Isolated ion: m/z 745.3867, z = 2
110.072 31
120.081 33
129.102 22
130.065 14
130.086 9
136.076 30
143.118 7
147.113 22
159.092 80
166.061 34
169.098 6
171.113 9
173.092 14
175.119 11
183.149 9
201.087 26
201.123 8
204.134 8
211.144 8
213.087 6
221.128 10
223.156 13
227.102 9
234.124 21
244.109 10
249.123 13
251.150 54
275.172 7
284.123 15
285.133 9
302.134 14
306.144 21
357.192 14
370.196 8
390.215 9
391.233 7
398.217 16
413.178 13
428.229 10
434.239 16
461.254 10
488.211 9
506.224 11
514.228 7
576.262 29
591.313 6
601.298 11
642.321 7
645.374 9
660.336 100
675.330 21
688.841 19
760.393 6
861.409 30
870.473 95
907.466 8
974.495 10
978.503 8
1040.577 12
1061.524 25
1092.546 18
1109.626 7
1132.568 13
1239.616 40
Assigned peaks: 147.113 y1 +K, 390.215 y3 +GW, 461.254 y4 +A, 645.374 y6 +AL, 760.393 y7 +D, 907.466 y8 +F, 978.503 y9 +A, 1092.546 y10 +N, 1239.616 y11 +F, 688.841 y12²⁺ +H, 251.150 b2 +IH, 398.217 b3 +F, 129.102 y1-H2O, 130.086 y1-NH3, 223.156 a2, 428.229 LAGW internal, 110.072 H immonium, 120.081 F immonium, 159.092 W immonium
Match: IHFNAFDALAGWK 99%
Elemental formula: C72H100N18O17
Calculated monoisotopic mass: 1488.7514 Da
Explained intensity: 35%
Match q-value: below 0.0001
Stretches of unproven order: A8-L9, G11-W12

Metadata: organism=Arabidopsis thaliana. The study asks which proteins are near the Arabidopsis FRIENDLY (FMT) protein during translation, using TurboID proximity labelling. Seedlings expressing Turbo-FMT or the Turbo-YFP control were labelled with biotin, with or without prior cycloheximide to block translation. Biotinylated proteins were purified and identified by LC-MS/MS. Experimental condition: material: seedlings; time: 8 days growth, 6 h biotin labelling; medium: liquid medium; extract: streptavidin-purified biotinylated proteins, on-bead trypsin digest. The proteins were cleaved with trypsin. The peptides were measured on Q Exactive Plus.